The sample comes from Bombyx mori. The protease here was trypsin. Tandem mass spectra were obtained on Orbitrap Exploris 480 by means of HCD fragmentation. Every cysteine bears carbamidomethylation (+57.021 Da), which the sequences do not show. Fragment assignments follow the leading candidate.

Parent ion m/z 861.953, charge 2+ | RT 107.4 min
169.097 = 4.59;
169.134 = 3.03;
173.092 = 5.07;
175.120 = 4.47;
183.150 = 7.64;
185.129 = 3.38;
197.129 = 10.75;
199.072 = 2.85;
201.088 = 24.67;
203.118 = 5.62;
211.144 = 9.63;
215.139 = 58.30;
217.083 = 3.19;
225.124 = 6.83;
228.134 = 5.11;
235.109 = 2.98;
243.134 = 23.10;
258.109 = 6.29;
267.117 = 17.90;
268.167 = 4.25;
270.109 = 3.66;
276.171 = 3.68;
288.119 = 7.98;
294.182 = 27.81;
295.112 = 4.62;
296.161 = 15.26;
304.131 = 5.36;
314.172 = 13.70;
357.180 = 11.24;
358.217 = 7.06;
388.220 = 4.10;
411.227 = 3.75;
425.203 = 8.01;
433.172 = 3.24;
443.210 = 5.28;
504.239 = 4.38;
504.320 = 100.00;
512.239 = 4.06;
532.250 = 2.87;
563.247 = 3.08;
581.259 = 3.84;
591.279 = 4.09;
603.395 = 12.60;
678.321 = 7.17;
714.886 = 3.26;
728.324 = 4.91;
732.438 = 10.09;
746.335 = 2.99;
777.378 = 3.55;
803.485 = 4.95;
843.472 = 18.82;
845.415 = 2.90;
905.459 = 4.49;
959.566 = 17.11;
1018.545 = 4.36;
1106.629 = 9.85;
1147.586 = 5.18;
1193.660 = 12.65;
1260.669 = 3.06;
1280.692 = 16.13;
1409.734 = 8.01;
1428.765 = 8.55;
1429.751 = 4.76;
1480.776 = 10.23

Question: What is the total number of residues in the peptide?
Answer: 15 residues.

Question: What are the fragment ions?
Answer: 169.134 [internal-VP-CO] | 173.092 [internal-AE-CO] | 183.150 [internal-PI-CO] | 185.129 [internal-IA] | 197.129 [internal-VP] | 199.072 [internal-ES-H2O] | 201.088 [internal-AE] | 211.144 [internal-PI] | 215.139 [a2] | 217.083 [internal-ES] | 225.124 [b2-H2O] | 228.134 [internal-VQ] | 235.109 [internal-SF] | 243.134 [b2] | 258.109 [internal-QE] | 270.109 [internal-AES-H2O] | 276.171 [y2-H2O] | 288.119 [internal-AES] | 294.182 [y2] | 296.161 [b3-H2O] | 314.172 [b3] | 357.180 [internal-VQE] | 358.217 [internal-PIF] | 425.203 [b4-H2O] | 443.210 [b4] | 504.320 [y4] | 512.239 [b5-H2O] | 732.438 [y6] | 746.335 [b7-H2O] | 843.472 [y7-NH3] | 845.415 [b8-H2O] | 959.566 [y8] | 1106.629 [y9] | 1193.660 [y10] | 1280.692 [y11] | 1409.734 [y12] | 1480.776 [y13]

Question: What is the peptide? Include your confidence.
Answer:
1. EIAESSFVQEVPIFK | 0.99
Likely interfering peptide: M[Oxidation]FPALELNIDSELSK [z=2] - 295.112 [b2] | 905.459 [y8] | 1018.545 [y9] | 1147.586 [y10] | 1260.669 [y11] | 1428.765 [y13]